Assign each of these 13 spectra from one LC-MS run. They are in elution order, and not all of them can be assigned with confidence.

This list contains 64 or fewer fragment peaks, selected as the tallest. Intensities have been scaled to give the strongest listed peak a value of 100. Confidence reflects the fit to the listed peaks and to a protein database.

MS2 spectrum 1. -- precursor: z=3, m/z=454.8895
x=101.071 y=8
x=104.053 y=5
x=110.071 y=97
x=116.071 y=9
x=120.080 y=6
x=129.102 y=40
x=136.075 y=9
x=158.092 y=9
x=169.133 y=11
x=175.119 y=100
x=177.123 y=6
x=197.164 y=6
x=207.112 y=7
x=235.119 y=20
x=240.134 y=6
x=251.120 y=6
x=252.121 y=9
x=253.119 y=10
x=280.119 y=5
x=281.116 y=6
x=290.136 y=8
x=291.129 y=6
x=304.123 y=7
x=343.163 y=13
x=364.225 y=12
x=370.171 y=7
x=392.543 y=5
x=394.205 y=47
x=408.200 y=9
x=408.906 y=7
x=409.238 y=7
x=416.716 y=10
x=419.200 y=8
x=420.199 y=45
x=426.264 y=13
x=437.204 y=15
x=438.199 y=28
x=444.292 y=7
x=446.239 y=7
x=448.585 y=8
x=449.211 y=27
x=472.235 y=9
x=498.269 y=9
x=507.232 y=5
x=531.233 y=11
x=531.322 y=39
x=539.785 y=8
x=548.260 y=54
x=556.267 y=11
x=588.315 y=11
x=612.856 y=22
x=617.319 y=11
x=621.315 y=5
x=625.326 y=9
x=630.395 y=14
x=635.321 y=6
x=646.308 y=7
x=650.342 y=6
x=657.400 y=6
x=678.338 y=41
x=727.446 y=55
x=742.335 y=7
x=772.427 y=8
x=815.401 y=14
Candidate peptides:
#1 AYRVMGHQC(pam)AR, probability 0.75
Precursor neutral mass: 1361.647 Da
Marked peaks: 101.071 = imm Q, 104.053 = imm M, 110.071 = imm H, 136.075 = imm Y, 158.092 = y1-NH3, 175.119 = y1, 207.112 = a2, 343.163 = y5++, 408.200 = b7++, 420.199 = y3, 449.211 = prec-NH3+++, 472.235 = b8++, 531.233 = y4-NH3, 548.260 = y4, 556.267 = y9-NH3++, 621.315 = b5, 646.308 = y10++, 650.342 = a6, 678.338 = b6, 742.335 = y6, 815.401 = b7

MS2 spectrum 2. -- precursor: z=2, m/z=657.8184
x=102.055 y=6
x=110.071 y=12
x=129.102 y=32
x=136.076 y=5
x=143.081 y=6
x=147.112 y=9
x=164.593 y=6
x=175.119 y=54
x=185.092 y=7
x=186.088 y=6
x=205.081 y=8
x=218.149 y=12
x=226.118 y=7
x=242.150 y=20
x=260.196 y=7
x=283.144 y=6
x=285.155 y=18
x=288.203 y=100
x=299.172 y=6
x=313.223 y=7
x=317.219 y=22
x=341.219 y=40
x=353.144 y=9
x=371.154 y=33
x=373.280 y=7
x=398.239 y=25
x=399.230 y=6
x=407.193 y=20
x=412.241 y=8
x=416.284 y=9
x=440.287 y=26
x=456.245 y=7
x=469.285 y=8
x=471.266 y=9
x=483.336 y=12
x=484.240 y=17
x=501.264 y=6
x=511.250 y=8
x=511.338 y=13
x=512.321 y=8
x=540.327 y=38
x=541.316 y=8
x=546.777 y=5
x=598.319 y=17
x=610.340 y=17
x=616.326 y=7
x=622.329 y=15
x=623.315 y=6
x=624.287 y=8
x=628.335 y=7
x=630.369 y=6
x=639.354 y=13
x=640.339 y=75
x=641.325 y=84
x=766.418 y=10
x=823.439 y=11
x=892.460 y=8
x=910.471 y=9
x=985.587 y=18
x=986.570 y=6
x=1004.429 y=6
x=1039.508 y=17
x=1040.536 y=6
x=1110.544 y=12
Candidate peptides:
#1 RVNVAPEGSEAAN(deam), probability 0.85
Calculated monoisotopic mass: 1313.6212 Da
Precursor mass error: +0.8 ppm
Protein match: Large ribosomal subunit protein bL27 (rpmA, B2UNV3)
Species: Akkermansia muciniphila
Precursor neutral mass: 1313.622 Da
Marked peaks: 102.055 = imm E, 205.081 = y2, 469.285 = b4, 511.250 = b10-H2O++, 540.327 = b5, 546.777 = b11-H2O++, 766.418 = b7, 823.439 = b8, 892.460 = b9-H2O, 910.471 = b9, 1039.508 = b10, 1110.544 = b11

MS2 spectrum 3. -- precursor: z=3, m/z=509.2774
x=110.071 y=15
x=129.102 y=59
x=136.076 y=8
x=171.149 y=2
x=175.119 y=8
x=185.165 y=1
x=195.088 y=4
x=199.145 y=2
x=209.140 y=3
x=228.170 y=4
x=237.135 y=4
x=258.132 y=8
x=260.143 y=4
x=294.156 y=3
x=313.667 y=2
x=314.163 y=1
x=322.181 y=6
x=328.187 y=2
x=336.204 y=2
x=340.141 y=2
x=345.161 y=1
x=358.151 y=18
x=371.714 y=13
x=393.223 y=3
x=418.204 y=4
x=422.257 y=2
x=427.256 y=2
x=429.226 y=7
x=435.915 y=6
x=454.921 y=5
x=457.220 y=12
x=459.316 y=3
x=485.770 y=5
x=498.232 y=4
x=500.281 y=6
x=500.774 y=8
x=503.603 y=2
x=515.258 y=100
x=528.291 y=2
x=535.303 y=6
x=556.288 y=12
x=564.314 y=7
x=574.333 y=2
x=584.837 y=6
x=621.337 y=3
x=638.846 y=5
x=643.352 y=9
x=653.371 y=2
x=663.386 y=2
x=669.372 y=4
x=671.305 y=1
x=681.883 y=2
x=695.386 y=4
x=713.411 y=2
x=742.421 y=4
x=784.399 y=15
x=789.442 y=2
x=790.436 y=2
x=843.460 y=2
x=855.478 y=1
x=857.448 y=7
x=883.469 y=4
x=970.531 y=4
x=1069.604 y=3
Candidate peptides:
#1 YGHVVIDVKPNER, probability 0.99
Calculated monoisotopic mass: 1524.8049 Da
Precursor mass error: +3.6 ppm
Protein match: Elongation factor G (fusA, B2UMU2)
Species: Akkermansia muciniphila
Precursor neutral mass: 1524.810 Da
Marked peaks: 110.071 = imm H, 136.076 = imm Y, 171.149 = int(VV-CO), 175.119 = y1, 195.088 = int(GH), 199.145 = int(VV), 209.140 = int(HV-CO), 228.170 = int(VK), 237.135 = int(HV), 258.132 = y4++, 294.156 = int(GHV), 313.667 = y5-NH3++, 322.181 = y5++, 328.187 = int(VID), 336.204 = int(HVV), 340.141 = b3-H2O, 358.151 = b3, 371.714 = y6++, 393.223 = int(GHVV), 418.204 = y3, 427.256 = int(VVID), 429.226 = y7++, 435.915 = y11+++, 454.921 = y12+++, 457.220 = b4, 485.770 = y8++, 498.232 = y4-NH3, 503.603 = prec-NH3+++, 515.258 = y4, 528.291 = a5, 535.303 = y9++, 556.288 = b5, 584.837 = y10++, 643.352 = y5, 653.371 = y11++, 669.372 = b6, 681.883 = y12++, 742.421 = y6, 784.399 = b7, 855.478 = a8, 857.448 = y7, 883.469 = b8, 970.531 = y8, 1069.604 = y9

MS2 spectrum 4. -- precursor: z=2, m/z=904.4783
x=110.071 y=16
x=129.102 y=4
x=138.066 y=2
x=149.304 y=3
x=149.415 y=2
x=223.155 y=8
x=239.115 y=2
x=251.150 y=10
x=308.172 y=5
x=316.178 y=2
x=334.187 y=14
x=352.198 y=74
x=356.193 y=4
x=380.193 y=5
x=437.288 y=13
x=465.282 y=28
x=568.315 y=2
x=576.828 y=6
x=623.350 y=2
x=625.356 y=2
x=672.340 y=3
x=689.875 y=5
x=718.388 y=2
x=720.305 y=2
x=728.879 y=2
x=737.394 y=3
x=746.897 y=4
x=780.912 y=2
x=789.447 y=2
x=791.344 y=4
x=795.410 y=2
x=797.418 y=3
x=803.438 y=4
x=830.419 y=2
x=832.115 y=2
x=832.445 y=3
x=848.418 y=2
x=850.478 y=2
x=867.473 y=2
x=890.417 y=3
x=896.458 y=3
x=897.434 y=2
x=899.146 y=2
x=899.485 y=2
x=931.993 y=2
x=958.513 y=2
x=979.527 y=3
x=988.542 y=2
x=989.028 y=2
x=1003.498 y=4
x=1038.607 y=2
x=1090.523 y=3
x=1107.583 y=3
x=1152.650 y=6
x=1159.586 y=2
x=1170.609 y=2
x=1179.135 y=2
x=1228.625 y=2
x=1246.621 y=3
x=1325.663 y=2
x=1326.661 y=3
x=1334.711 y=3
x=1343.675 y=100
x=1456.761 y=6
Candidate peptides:
#1 ITHIPSGVIVAC(pam)QNER, probability 0.70
Precursor neutral mass: 1806.942 Da
Marked peaks: 110.071 = imm H, 223.155 = int(HI-CO), 239.115 = int(TH), 251.150 = int(HI), 334.187 = b3-H2O, 352.198 = b3, 437.288 = a4, 465.282 = b4, 672.340 = y12++, 720.305 = y5, 728.879 = y13++, 791.344 = y6, 797.418 = y14++, 890.417 = y7, 1003.498 = y8, 1159.586 = y10, 1228.625 = y11-H2O, 1246.621 = y11, 1325.663 = y12-H2O, 1326.661 = y12-NH3, 1343.675 = y12, 1456.761 = y13

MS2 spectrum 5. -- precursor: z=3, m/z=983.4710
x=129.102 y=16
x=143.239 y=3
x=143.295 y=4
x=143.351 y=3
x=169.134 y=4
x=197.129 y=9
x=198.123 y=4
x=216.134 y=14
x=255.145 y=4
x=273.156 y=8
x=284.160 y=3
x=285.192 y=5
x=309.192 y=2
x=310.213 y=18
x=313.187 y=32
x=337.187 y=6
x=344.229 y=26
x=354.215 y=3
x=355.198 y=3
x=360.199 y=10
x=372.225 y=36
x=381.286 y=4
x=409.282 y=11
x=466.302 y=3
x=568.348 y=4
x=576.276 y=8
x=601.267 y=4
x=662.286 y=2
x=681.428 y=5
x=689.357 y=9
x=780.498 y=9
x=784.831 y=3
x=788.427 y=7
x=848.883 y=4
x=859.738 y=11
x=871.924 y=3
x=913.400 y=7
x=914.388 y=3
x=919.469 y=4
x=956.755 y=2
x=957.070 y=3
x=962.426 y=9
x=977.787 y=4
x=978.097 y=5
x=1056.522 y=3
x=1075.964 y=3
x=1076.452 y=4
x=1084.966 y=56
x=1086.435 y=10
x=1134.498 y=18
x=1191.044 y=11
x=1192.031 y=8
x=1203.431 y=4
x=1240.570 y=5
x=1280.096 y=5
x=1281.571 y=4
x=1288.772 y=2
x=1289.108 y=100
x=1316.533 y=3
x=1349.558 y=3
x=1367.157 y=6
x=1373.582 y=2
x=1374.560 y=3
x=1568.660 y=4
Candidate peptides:
#1 SKGVPVIVPM(ox)DE(-h2o)KGHCGGCHMVITDNAR, probability 0.55
#2 SKGVPVIVPM(ox)D(-h2o)EKGHCGGCHMVITDNAR, probability 0.30
The peaks do not settle the modification site.
Protein match: Uncharacterized protein (Amuc_0574, B2UPD4)
Species: Akkermansia muciniphila
Precursor neutral mass: 2947.391 Da
Marked peaks (first sequence): 169.134 = int(VP-CO), 197.129 = int(VP), 198.123 = b2-H2O, 216.134 = b2, 255.145 = b3-H2O, 273.156 = b3, 285.192 = int(KGV), 310.213 = int(PVI), 344.229 = a4, 354.215 = b4-H2O, 355.198 = b4-NH3, 360.199 = y3, 372.225 = b4, 409.282 = int(VPVI), 568.348 = b6, 576.276 = y5, 681.428 = b7, 689.357 = y6, 780.498 = b8, 788.427 = y7, 919.469 = y8, 977.787 = prec-NH3+++, 1056.522 = y9, 1075.964 = y20-H2O++, 1076.452 = y20-NH3++, 1084.966 = y20++, 1134.498 = y21++, 1191.044 = y22++, 1240.570 = y23++, 1280.096 = y24-H2O++, 1289.108 = y24++, 1367.157 = y26++

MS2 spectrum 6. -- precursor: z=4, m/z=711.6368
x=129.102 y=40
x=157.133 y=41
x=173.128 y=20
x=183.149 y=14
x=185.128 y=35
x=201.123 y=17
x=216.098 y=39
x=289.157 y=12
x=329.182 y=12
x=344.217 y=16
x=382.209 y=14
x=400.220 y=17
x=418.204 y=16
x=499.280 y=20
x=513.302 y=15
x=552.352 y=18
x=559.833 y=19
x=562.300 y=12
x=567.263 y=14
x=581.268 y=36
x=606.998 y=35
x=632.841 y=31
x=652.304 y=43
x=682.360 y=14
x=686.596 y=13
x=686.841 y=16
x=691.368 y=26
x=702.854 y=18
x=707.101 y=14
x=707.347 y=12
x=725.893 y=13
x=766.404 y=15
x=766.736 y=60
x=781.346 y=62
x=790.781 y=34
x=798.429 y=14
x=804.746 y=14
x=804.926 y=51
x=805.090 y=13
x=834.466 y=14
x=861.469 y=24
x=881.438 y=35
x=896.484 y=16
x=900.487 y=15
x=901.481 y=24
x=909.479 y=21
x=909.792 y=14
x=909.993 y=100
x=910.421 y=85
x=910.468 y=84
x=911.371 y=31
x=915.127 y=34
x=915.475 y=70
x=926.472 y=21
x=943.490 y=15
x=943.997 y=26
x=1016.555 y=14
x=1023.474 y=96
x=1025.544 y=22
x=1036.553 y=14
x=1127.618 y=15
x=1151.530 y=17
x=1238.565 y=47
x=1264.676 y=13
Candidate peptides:
#1 VGN(deam)AMPLKNVPLGTSVHNIEIRPGSGGK, probability 0.70
#2 VGNAMPLKN(deam)VPLGTSVHNIEIRPGSGGK, probability 0.10
The peaks do not settle the modification site.
Precursor neutral mass: 2842.518 Da
Marked peaks (first sequence): 129.102 = a2, 552.352 = int(PLKNV), 606.998 = y18+++, 632.841 = y12++, 725.893 = y14++, 790.781 = y23+++, 804.926 = y16++, 834.466 = y24+++, 861.469 = y17++, 896.484 = y26+++, 900.487 = y9, 901.481 = y18-NH3++, 909.993 = y18++, 926.472 = b9, 1016.555 = y20++, 1025.544 = b10, 1127.618 = y11, 1264.676 = y12

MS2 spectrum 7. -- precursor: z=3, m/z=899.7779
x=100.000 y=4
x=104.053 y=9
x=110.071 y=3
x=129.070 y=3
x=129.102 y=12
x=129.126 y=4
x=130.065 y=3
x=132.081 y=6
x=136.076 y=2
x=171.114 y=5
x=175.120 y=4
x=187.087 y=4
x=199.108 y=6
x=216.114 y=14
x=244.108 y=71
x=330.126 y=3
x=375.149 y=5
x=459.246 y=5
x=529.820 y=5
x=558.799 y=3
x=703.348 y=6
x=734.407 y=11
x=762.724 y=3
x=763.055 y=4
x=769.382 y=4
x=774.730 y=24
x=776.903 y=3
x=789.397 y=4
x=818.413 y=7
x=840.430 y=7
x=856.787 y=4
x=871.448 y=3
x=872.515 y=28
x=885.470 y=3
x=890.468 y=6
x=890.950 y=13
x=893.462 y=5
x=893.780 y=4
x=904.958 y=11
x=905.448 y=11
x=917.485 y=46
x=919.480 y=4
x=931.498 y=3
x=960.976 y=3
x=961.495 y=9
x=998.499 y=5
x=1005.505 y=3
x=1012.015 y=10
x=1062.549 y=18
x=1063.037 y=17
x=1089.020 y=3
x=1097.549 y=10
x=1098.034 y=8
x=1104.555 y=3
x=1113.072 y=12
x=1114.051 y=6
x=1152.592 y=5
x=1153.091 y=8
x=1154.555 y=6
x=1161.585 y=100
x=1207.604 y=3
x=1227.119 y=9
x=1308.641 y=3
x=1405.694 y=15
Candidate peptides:
#1 GWMPTTTLEQSYRLDPAYGRPEK as its M+1 isotope, probability 0.90
Calculated monoisotopic mass: 2695.3064 Da
Protein match: beta-N-acetylhexosaminidase (Amuc_2019, B2UP58)
Species: Akkermansia muciniphila
Precursor neutral mass: 2696.312 Da (M+1 peak)
Marked peaks: 104.053 = imm M, 129.102 = y1-H2O, 136.076 = imm Y, 171.114 = int(PT-CO), 199.108 = int(PT), 216.114 = a2, 244.108 = b2, 375.149 = b3, 459.246 = y8++, 774.730 = y20+++, 818.413 = y21+++, 840.430 = y14++, 893.780 = prec-NH3+++, 904.958 = y15++, 917.485 = y8, 961.495 = y16++, 1012.015 = y17++, 1062.549 = y18++, 1104.555 = y19-NH3++, 1113.072 = y19++, 1152.592 = y20-H2O++, 1153.091 = y20-NH3++, 1161.585 = y20++, 1227.119 = y21++

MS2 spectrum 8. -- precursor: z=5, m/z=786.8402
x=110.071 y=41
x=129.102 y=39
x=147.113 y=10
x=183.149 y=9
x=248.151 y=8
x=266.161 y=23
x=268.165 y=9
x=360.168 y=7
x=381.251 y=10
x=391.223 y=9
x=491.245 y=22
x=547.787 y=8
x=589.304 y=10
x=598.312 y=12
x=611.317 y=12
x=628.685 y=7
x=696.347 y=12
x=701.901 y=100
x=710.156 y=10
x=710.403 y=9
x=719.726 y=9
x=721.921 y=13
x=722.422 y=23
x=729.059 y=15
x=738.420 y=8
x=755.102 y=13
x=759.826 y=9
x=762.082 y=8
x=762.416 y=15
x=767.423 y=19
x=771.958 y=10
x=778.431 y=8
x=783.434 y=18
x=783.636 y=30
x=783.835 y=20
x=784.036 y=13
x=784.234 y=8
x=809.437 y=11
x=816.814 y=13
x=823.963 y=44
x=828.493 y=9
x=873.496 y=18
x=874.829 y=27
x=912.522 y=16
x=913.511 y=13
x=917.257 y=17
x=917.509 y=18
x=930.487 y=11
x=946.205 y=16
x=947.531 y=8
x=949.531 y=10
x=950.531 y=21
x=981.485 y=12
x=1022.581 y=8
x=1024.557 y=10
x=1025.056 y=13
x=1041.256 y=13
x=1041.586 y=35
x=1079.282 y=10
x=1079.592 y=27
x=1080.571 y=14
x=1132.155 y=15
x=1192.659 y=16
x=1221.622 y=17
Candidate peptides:
#1 HKAMDLIGDLTLC(pam)GKPILGHVIAIKPGHGPNTELTAK, probability 0.35
Precursor neutral mass: 3929.165 Da
Marked peaks: 110.071 = imm H, 129.102 = y1-H2O, 147.113 = y1, 248.151 = b2-H2O, 266.161 = b2, 360.168 = int(C(pam)GK), 381.251 = int(PILG), 491.245 = b9++, 547.787 = b10++, 589.304 = b11-H2O++, 598.312 = b11++, 611.317 = y12++, 696.347 = b6, 729.059 = b20+++, 755.102 = y22+++, 762.082 = b21+++, 762.416 = b21+++ isotope, 767.423 = y15++, 783.434 = prec-NH3^5, 783.636 = prec-NH3^5 isotope, 783.835 = prec-NH3^5 2nd isotope, 784.036 = prec-NH3^5 3rd isotope, 809.437 = b7, 816.814 = y24+++, 823.963 = y16++, 873.496 = y17++, 874.829 = y25+++, 912.522 = y26+++, 930.487 = y9, 946.205 = y27+++, 981.485 = b9, 1024.557 = b19++, 1025.056 = b19++ isotope, 1041.256 = y30+++, 1041.586 = y30+++ isotope, 1132.155 = y22++, 1221.622 = y12

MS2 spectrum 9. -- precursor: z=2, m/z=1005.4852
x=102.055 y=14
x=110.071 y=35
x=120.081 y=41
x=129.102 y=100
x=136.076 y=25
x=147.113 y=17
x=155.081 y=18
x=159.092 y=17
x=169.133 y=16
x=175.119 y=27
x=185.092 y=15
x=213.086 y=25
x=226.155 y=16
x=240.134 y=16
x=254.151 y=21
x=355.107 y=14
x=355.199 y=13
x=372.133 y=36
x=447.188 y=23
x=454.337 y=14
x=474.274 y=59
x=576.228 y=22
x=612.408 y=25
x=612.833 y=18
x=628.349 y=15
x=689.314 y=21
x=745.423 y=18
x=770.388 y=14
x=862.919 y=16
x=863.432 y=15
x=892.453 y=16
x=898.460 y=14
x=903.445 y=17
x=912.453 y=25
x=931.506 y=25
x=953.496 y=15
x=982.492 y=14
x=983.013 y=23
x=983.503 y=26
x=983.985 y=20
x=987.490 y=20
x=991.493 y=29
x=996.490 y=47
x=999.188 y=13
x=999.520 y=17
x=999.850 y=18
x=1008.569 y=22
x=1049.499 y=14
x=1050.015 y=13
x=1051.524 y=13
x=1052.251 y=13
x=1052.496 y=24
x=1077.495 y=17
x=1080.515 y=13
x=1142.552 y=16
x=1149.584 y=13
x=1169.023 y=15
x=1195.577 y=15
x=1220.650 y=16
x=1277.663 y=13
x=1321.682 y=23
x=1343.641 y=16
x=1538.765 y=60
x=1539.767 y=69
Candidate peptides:
#1 CNPGVPVFSSETYPGWLR as its M+1 isotope, probability 0.70
Precursor neutral mass: 2008.956 Da (M+1 peak)
Marked peaks: 102.055 = imm E, 120.081 = imm F, 136.076 = imm Y, 159.092 = imm W, 175.119 = y1, 254.151 = int(PGV), 355.107 = b4-NH3, 372.133 = b4, 474.274 = y3, 628.349 = y5, 892.453 = y7, 953.496 = y17++, 1195.577 = y10, 1538.765 = y13, 1539.767 = y13 isotope

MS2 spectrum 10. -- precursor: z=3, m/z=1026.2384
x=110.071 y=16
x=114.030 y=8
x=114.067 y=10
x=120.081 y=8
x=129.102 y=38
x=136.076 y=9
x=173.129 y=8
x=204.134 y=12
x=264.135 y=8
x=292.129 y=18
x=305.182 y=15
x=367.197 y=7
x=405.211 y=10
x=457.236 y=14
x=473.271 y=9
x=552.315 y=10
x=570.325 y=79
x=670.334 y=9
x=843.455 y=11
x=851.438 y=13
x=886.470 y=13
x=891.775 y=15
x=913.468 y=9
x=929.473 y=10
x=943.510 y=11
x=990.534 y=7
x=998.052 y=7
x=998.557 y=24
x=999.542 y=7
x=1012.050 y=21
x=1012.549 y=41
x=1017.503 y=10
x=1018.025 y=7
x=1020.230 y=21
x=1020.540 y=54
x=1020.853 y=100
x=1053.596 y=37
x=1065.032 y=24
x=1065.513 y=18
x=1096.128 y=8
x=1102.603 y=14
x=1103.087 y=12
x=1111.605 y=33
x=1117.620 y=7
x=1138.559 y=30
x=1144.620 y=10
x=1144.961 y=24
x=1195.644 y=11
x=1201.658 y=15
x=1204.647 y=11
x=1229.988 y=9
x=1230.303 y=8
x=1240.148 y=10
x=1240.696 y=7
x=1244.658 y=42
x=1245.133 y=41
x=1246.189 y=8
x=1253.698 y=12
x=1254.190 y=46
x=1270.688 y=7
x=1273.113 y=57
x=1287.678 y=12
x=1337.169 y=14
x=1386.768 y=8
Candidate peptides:
#1 SLEAKLEDIRN(deam)LLIYNHPISSVPPATGK, probability 0.35
#2 SLEAKLEDIR(cit)NLLIYNHPISSVPPATGK, probability 0.35
#3 SLEAKLEDIRNLLIYN(deam)HPISSVPPATGK, probability 0.10
The peaks do not settle the modification site.
Protein match: LicD family protein (Amuc_1746, B2UMK8)
Species: Akkermansia muciniphila
Precursor neutral mass: 3075.693 Da
Marked peaks (first sequence): 110.071 = imm H, 129.102 = y1-H2O, 136.076 = imm Y, 173.129 = a2, 204.134 = y2, 305.182 = y3, 367.197 = int(PPAT), 473.271 = y5, 552.315 = y6-H2O, 570.325 = y6, 843.455 = y9, 999.542 = b9, 1012.549 = b17++, 1020.230 = prec-H2O+++, 1020.540 = prec-NH3+++, 1053.596 = y11, 1096.128 = y20++, 1117.620 = b19++, 1144.620 = y21-H2O++, 1195.644 = b21-H2O++, 1204.647 = b21++, 1254.190 = b22++, 1270.688 = b11, 1287.678 = y13-NH3, 1386.768 = b25++

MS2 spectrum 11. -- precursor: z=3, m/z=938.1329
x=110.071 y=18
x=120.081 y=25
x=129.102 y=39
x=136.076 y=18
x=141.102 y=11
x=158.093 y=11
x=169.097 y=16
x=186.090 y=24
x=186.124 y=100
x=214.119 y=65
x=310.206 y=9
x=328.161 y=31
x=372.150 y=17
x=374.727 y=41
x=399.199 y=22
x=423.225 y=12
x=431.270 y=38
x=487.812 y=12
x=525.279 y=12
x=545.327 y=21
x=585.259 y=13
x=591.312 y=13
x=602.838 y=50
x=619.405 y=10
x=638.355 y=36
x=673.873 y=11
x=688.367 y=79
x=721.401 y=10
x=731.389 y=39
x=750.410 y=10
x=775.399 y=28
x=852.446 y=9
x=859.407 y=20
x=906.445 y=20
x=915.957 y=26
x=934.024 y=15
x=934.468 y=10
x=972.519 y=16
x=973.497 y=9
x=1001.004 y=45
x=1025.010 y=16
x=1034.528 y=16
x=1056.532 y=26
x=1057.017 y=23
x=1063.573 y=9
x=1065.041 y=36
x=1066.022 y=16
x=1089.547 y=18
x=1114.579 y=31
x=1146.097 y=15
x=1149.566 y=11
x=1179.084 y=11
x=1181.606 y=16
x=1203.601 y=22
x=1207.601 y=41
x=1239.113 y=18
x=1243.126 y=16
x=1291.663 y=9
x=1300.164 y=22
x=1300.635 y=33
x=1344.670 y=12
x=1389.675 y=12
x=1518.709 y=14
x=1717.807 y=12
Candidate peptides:
#1 NVNAGEVQGLLAQC(pam)YFKMSPPAFEK, probability 0.90
Calculated monoisotopic mass: 2811.3724 Da
Precursor mass error: +1.6 ppm
Protein match: Tetratricopeptide TPR_2 repeat protein (Amuc_0544, B2UP12)
Species: Akkermansia muciniphila
Precursor neutral mass: 2811.377 Da
Marked peaks: 120.081 = imm F, 129.102 = y1-H2O, 136.076 = imm Y, 141.102 = int(PA-CO), 158.093 = int(NA-CO), 169.097 = int(PA), 186.090 = int(NA), 186.124 = a2, 214.119 = b2, 328.161 = b3, 372.150 = int(NAGE), 399.199 = b4, 423.225 = y3, 585.259 = b6, 591.312 = y5, 688.367 = y6, 775.399 = y7, 859.407 = y14++, 906.445 = y8, 915.957 = y15++, 1001.004 = y17++, 1034.528 = y9, 1056.532 = y18-NH3++, 1065.041 = y18++, 1114.579 = y19++, 1179.084 = y20++, 1181.606 = y10, 1207.601 = y21++, 1243.126 = y22++, 1344.670 = y11, 1518.709 = y12, 1717.807 = y14

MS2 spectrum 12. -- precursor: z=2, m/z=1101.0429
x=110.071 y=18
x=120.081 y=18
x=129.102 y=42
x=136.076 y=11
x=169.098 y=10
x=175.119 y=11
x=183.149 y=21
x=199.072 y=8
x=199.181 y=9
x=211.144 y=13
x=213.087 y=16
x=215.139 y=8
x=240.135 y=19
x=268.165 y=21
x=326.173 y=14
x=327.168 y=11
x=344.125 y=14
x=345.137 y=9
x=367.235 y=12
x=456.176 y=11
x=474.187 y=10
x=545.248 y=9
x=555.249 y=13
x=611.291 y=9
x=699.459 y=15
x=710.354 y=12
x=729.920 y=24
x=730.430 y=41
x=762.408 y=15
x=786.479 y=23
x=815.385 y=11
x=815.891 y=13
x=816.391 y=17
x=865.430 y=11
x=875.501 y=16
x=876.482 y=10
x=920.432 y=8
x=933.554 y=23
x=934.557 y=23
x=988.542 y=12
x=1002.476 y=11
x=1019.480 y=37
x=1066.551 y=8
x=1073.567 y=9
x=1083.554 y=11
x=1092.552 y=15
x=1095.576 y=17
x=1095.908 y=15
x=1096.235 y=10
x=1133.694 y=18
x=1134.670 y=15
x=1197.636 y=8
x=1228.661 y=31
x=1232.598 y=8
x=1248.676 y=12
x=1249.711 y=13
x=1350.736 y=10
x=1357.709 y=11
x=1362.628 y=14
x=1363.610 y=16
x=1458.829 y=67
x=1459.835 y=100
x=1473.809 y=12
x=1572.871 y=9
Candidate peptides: no confident match
Precursor neutral mass: 2200.071 Da

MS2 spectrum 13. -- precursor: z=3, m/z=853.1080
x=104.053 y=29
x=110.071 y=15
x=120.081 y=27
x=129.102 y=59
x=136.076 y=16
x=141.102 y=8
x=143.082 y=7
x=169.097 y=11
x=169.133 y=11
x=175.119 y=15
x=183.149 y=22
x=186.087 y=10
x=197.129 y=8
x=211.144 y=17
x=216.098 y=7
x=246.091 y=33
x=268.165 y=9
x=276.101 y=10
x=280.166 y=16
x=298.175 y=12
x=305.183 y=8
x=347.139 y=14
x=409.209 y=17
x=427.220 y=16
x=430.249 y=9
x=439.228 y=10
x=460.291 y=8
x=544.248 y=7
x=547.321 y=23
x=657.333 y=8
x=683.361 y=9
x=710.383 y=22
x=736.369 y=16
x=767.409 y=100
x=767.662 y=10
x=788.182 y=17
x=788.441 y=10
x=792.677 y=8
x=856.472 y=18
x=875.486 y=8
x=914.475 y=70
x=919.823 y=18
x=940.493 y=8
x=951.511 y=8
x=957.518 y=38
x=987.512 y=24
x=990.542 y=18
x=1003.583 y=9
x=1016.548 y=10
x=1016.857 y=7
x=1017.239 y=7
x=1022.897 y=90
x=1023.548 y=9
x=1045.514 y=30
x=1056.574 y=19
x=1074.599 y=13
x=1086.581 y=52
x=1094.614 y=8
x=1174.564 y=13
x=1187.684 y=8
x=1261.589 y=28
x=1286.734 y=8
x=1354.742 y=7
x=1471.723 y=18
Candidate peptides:
#1 ANAC(pam)ILKAMVPLSEMFGYSTAIR, probability 0.70
Precursor neutral mass: 2556.302 Da
Marked peaks: 104.053 = imm M, 120.081 = imm F, 136.076 = imm Y, 169.133 = int(VP-CO), 175.119 = y1, 183.149 = int(PL-CO), 186.087 = b2, 197.129 = int(VP), 211.144 = int(PL), 246.091 = int(AC(pam)), 280.166 = int(PLS-H2O), 298.175 = int(PLS), 427.220 = int(PLSE), 430.249 = int(KAMV), 460.291 = y4, 547.321 = y5, 657.333 = b6, 710.383 = y6, 736.369 = y13++, 767.409 = y7, 856.472 = b8, 914.475 = y8, 987.512 = b9, 1045.514 = y9, 1086.581 = b10, 1174.564 = y10, 1261.589 = y11, 1471.723 = y13

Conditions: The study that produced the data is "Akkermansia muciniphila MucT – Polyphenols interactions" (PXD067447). Sample origin: Akkermansia muciniphila ATCC BAA-835. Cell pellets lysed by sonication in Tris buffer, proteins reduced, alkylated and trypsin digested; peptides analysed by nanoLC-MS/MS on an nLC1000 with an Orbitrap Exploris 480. Recorded for this sample: strain: MucT (ATCC BAA-835); material: cells; medium: basal medium; treatment: vehicle control; time: 12 h. Proteins were cut into peptides with trypsin. For these measurements the instrument was Orbitrap Exploris 480 and fragmentation was done by HCD.